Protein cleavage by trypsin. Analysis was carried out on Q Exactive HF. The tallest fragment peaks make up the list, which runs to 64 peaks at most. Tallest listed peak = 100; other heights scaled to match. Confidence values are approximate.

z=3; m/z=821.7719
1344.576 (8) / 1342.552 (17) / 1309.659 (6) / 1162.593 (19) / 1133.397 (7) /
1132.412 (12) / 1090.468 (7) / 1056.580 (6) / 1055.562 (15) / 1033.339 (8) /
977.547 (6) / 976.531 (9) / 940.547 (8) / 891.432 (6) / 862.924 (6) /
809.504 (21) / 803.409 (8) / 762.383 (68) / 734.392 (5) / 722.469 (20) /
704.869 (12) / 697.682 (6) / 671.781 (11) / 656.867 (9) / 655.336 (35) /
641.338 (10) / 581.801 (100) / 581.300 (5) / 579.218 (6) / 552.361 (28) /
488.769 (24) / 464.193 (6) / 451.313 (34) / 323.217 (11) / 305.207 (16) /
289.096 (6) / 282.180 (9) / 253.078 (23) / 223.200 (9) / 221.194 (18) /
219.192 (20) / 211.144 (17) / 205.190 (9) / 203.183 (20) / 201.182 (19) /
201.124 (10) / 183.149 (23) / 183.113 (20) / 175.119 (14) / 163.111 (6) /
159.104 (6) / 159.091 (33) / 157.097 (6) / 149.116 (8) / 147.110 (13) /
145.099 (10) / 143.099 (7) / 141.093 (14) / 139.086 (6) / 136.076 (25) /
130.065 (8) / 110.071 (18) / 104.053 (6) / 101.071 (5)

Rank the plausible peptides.
[+304.2054]-RTELGDADFVDMSGLTK[+304.2054]
Assignment confidence: 99%

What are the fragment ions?
104.053: Imm-M; 451.313: y1+; 488.769: b6++; 552.361: y2+; 581.801: b8++; 655.336: b9++; 704.869: b10++; 722.469: y4+; 762.383: b11++; 809.504: y5+; 940.547: y6+; 976.531: b6+; 1055.562: y7+; 1162.593: b8+; 1309.659: b9+